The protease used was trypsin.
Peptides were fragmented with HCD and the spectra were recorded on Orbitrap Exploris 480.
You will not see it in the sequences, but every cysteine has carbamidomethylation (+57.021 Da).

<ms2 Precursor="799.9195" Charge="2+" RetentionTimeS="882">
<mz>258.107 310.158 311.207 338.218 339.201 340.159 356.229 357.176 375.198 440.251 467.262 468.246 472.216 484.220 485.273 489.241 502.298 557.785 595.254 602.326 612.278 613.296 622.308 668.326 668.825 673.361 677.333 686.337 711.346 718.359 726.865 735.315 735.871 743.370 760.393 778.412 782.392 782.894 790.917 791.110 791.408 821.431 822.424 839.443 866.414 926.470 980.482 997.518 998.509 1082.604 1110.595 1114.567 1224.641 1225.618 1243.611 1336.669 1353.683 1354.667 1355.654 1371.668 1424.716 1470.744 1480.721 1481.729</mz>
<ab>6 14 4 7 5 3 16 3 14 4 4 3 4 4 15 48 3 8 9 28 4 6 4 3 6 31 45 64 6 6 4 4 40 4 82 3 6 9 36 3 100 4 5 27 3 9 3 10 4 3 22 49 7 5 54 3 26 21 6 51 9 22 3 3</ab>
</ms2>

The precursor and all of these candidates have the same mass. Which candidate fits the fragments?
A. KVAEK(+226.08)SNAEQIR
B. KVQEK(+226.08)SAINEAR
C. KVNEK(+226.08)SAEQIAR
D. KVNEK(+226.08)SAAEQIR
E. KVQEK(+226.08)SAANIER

Selected: B, KVQEK(+226.08)SAINEAR.

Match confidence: good
Peak identities: 258.107 -> int(QE), 338.218 -> b3-H2O, 339.201 -> b3-NH3, 356.229 -> b3, 357.176 -> int(VQE), 375.198 -> y3, 467.262 -> b4-H2O, 468.246 -> b4-NH3, 472.216 -> y4-NH3, 484.220 -> int(EK(+226.08)), 485.273 -> b4, 489.241 -> y4, 557.785 -> y8^2, 602.326 -> y5, 612.278 -> int(QEK(+226.08)), 622.308 -> y9^2, 668.825 -> b10-NH3^2, 673.361 -> y6, 686.337 -> y10^2, 711.346 -> int(VQEK(+226.08)), 726.865 -> y11-H2O^2, 735.871 -> y11^2, 743.370 -> y7-NH3, 760.393 -> y7, 790.917 -> precursor-H2O^2, 791.408 -> precursor-NH3^2, 821.431 -> b5-H2O, 822.424 -> b5-NH3, 839.443 -> b5, 926.470 -> b6, 980.482 -> b7-NH3, 997.518 -> b7, 1082.604 -> a8, 1110.595 -> b8, 1114.567 -> y8, 1224.641 -> b9, 1243.611 -> y9, 1353.683 -> b10, 1371.668 -> y10, 1424.716 -> b11, 1470.744 -> y11